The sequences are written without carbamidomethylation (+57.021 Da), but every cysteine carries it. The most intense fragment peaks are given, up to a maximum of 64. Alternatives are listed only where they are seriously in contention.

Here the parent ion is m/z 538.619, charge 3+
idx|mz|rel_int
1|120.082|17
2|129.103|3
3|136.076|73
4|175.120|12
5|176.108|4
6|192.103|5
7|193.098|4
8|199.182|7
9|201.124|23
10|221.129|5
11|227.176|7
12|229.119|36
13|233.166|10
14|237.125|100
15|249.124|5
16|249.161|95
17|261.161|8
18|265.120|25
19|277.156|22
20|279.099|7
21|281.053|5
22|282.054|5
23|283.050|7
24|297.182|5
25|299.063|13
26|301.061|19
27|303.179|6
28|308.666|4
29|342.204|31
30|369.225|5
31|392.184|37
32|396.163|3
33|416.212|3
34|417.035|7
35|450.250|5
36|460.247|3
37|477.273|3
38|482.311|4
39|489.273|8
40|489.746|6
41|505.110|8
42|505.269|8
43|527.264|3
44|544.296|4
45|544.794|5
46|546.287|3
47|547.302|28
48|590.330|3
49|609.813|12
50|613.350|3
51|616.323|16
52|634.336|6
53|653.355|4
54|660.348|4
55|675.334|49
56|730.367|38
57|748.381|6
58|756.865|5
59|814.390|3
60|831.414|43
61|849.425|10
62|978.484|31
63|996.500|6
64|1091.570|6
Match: LYDLLFTNSPFQR
Probability: 0.99
Other possibilities: n/a
Molecular formula: C76H112N18O21 | Calculated mass: 1612.8249 Da | Backbone bonds with an ion: 11 of 12 | Taxon: Homo sapiens
Peak assignments: y1 175.12 | y2 303.18 | y3 450.25 | y4 547.30 | y5 634.34 | y6 748.38 | y7 849.43 | y8 996.50 | b2 277.16 | b3 392.18 | b4 505.27 | y5-H2O 616.32 | y5-H2O²⁺ 308.67 | y6-H2O 730.37 | y7-H2O 831.41 | y7-H2O²⁺ 416.21 | y8-H2O 978.48 | y8-H2O²⁺ 489.75 | y9-H2O 1091.57 | y9-H2O²⁺ 546.29 | y11-H2O²⁺ 660.35 | a2 249.16 | a4 477.27 | int LL-CO 199.18 | int DL-CO 201.12 | int FT-CO 221.13 | int LL 227.18 | int DL 229.12 | int LF-CO 233.17 | int FT 249.12 | int LF 261.16 | int YD 279.10 | int DLL 342.20 | int DLLF 489.27 | imm. F 120.08 | imm. Y 136.08

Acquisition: Sample organism: Homo sapiens. Protein cleavage by trypsin. Precursor fragmentation: HCD.